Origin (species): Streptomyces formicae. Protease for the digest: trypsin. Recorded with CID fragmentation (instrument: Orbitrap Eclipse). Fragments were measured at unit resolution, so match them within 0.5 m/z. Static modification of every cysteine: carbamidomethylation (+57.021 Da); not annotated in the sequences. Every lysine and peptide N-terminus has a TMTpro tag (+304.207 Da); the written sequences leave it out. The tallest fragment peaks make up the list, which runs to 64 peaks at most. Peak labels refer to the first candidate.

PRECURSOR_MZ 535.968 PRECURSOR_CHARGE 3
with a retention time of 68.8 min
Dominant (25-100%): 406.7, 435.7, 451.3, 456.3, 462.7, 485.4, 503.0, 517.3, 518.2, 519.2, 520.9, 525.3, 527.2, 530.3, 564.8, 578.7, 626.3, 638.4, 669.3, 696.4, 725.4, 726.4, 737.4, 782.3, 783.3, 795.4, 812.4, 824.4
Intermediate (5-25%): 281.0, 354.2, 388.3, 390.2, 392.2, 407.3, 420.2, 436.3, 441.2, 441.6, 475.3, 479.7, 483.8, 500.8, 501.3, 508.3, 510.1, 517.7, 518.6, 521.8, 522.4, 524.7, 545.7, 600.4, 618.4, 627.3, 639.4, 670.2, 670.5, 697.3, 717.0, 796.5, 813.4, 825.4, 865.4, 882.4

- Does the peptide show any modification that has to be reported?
  The answer is no.

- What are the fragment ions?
  669.3 -> y5; 782.3 -> y6; 441.2 -> y7²⁺; 626.3 -> b3; 725.4 -> b4; 824.4 -> b5; 392.2 -> b1 or y6²⁺; 527.2 -> a2 or b7²⁺; 530.3 -> precursor-H2O³⁺; 627.3 -> b3 isotope; 670.2 -> y5 isotope; 825.4 -> b5 isotope

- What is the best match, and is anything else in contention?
  SYAVVLDEHLR
Match probability: 99%
Could also be: -